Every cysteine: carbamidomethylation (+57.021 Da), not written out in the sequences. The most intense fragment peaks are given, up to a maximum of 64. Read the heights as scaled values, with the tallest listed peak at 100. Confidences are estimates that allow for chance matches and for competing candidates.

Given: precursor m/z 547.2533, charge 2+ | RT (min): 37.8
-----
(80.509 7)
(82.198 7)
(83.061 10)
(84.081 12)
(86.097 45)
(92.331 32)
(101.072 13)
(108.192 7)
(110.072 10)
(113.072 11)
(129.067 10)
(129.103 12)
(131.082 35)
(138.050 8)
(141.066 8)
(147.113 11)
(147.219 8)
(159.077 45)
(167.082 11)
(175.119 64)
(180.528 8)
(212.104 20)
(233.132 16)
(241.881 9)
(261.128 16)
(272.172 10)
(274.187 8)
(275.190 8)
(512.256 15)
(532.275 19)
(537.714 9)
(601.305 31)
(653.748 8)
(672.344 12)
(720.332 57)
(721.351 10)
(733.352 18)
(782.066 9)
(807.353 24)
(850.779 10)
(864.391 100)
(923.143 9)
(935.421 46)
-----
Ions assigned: 175.119 is y1; 274.187 is y2; 532.275 is y4; 720.332 is y6; 807.353 is y7; 864.391 is y8; 935.421 is y9; 159.077 is b2; 141.066 is b2-18; 212.104 is b3-18; 131.082 is a2; 101.072 is AG-28 internal; 129.067 is AG internal
Match: ASAGSGMEEVR
Match probability: 99%
Modifications: none | Monoisotopic mass: 1092.4870 Da | Error: +4.6 ppm | Explained intensity: 54% | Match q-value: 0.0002 | Observed mass: 1092.492 Da | Residues the ladder does not order: A1-S2, G6-M7

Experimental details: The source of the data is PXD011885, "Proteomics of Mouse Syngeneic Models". The sample is from Mus musculus. Sample conditions: strain: F9; tumor type: teratocarcinoma; extract: membrane-enriched fraction. Proteins were subjected to digestion with trypsin. Run on Q Exactive, fragmented with HCD.